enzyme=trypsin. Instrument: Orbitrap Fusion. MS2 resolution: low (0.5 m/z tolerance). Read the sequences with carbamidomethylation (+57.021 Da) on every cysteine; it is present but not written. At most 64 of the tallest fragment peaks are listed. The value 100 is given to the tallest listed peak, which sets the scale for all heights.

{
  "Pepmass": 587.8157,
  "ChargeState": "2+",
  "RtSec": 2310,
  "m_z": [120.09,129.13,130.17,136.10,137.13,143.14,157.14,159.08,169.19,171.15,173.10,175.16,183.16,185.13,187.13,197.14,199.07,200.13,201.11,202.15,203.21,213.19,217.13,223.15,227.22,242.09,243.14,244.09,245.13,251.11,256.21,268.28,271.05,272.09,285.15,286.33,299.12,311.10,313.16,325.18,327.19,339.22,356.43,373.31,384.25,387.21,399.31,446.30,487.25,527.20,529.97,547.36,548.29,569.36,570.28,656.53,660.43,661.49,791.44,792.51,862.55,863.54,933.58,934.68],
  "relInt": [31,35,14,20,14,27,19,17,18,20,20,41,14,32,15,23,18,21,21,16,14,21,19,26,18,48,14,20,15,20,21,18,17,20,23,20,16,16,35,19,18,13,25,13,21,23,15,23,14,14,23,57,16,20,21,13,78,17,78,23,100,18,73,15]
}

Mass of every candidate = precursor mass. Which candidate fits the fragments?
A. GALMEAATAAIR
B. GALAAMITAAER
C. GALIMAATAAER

GALAAMITAAER, candidate B. b and y ions matched: 5 for A, 11 for B and 6 for C.

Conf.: almost certain, 99%
Peak identities:
y1: 175.16
y4: 446.30
y5: 547.36
y6: 660.43
y7: 791.44
y8: 862.55
y9: 933.58
b2: 129.13
b3: 242.09
b4: 313.16
b5: 384.25
y1-H2O: 157.14
a4: 285.15
y5 isotope: 548.29
y6 isotope: 661.49
y7 isotope: 792.51
y8 isotope: 863.54
y9 isotope: 934.68